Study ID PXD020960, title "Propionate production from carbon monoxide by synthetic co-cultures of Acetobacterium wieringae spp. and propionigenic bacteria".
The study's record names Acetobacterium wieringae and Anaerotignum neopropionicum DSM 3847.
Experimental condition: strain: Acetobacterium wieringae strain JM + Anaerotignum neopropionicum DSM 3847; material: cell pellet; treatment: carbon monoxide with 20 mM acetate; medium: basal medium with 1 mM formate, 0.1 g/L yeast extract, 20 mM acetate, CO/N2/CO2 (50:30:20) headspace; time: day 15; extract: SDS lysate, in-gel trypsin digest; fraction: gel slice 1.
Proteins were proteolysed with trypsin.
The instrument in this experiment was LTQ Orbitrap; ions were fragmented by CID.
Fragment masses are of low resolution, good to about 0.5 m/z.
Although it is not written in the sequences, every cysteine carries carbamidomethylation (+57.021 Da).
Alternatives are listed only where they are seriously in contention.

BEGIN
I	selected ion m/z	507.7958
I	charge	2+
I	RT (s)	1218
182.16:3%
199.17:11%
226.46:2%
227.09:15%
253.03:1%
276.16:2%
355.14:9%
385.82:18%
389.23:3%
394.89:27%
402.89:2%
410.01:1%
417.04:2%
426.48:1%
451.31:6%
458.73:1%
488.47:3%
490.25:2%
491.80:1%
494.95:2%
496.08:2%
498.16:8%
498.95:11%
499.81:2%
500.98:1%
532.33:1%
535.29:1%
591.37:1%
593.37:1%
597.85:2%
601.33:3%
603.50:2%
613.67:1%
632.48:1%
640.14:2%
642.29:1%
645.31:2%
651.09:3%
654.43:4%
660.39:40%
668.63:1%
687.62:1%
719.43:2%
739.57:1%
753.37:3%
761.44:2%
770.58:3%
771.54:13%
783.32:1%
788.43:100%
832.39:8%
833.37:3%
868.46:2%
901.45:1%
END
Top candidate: LIQGDVIEK
How sure: firm
Other possibilities: -
Precursor error: +1.3 ppm
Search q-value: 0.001
Observed mass: 1013.577 Da
Residues whose order the peaks leave open: G4-V6, I7-E8
Ion assignments:
- 199.17: a2
- 227.09: b2
- 355.14: b3
- 385.82: y7-H2O(2+)
- 389.23: y3
- 394.89: y7(2+)
- 451.31: y8(2+)
- 498.95: precursor-H2O(2+)
- 660.39: y6
- 788.43: y7
- 868.46: b8